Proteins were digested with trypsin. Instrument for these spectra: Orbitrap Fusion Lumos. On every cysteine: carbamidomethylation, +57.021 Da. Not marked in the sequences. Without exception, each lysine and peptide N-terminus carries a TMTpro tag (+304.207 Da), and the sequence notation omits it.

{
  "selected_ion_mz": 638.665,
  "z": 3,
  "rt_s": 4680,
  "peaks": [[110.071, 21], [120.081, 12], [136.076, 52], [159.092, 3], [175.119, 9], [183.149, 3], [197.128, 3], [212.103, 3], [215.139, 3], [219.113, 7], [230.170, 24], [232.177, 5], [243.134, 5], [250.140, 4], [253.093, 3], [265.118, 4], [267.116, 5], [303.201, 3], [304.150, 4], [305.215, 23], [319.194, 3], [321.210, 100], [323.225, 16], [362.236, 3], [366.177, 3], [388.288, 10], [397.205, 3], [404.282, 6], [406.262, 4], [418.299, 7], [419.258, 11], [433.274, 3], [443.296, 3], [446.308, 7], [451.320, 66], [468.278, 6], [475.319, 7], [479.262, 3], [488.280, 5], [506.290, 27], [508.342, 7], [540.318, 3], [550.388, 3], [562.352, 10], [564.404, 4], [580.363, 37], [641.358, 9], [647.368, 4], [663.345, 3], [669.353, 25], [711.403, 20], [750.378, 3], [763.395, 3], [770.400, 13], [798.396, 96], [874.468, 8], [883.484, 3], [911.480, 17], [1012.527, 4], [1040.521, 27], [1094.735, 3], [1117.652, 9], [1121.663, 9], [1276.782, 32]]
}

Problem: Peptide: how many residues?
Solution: 10 amino acid residues.

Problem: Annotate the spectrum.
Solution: 451.320 y1, 580.363 y2, 711.403 y3, 874.468 y4, 419.258 b1, 506.290 b2, 669.353 b3, 798.396 b4, 911.480 b5, 1040.521 b6, 562.352 y2-H2O, 488.280 b2-H2O, 641.358 a3, 770.400 a4, 883.484 a5, 1012.527 a6, 215.139 int EI-CO, 243.134 int EI, 136.076 Imm-Y, 305.215 tag ion

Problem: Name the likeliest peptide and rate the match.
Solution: NSYEIEYMEK
Chance of being right: 99%

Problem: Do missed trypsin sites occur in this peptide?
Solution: No missed sites.